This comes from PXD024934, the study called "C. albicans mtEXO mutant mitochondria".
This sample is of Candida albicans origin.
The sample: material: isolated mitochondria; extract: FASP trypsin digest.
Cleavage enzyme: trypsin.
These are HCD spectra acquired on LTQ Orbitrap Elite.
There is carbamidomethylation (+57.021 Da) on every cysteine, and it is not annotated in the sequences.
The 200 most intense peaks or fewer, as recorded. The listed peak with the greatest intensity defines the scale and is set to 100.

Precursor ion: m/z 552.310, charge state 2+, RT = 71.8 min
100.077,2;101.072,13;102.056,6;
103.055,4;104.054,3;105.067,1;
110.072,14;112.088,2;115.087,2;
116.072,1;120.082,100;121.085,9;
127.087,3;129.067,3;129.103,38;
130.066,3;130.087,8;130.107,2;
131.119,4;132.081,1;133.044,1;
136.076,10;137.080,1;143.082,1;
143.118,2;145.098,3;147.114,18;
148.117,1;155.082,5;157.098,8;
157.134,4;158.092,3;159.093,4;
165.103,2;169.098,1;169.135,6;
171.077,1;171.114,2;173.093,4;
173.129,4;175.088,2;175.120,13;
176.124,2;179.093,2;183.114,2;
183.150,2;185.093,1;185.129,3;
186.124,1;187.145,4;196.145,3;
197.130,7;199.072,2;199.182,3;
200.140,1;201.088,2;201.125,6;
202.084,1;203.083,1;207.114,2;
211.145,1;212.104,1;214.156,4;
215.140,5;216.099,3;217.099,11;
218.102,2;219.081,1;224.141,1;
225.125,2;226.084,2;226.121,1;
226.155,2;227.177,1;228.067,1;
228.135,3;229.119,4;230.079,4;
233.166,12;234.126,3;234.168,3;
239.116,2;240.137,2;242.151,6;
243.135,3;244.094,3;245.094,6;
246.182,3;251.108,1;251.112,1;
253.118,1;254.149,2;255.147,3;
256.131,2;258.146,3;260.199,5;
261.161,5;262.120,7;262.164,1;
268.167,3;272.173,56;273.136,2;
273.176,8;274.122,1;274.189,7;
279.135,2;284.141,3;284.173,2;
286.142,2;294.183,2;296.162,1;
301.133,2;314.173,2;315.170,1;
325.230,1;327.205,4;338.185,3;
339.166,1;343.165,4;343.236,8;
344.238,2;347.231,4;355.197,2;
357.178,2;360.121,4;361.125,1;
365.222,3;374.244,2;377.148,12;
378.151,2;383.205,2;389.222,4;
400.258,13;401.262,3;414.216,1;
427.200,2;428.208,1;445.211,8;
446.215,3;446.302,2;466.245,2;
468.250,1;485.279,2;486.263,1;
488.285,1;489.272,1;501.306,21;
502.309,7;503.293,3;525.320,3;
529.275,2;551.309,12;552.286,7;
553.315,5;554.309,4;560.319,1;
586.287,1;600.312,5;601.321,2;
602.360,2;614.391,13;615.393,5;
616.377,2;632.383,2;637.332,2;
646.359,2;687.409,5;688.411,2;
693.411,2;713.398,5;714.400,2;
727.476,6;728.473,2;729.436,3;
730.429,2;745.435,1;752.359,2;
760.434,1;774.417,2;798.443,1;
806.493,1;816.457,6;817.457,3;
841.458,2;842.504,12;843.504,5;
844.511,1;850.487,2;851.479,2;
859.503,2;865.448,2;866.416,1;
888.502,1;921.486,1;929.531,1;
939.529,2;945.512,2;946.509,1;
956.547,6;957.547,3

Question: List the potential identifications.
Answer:
1. FNDLITGPVK, confident

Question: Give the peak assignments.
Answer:
120.082,imm. F
121.085,imm. F isotope
129.103,y1-H2O
130.087,y1-NH3
130.107,y1-H2O isotope
147.114,y1
148.117,y1 isotope
234.126,a2
242.151,y5-H2O 2+
245.094,b2-NH3
246.182,y2
254.149,internal GPV
256.131,internal TGP
262.120,b2
343.165,internal NDL
343.236,y3
344.238,y3 isotope
355.197,internal TGPV
360.121,b3-NH3
361.125,b3-NH3 isotope
377.148,b3
378.151,b3 isotope
400.258,y4
401.262,y4 isotope
501.306,y5
502.309,y5 isotope
586.287,b5-NH3
614.391,y6
615.393,y6 isotope
727.476,y7
842.504,y8
843.504,y8 isotope
844.511,y8 2nd isotope
939.529,y9-NH3
956.547,y9
957.547,y9 isotope

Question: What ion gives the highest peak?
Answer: m/z 120.082: imm. F, the immonium ion of phenylalanine.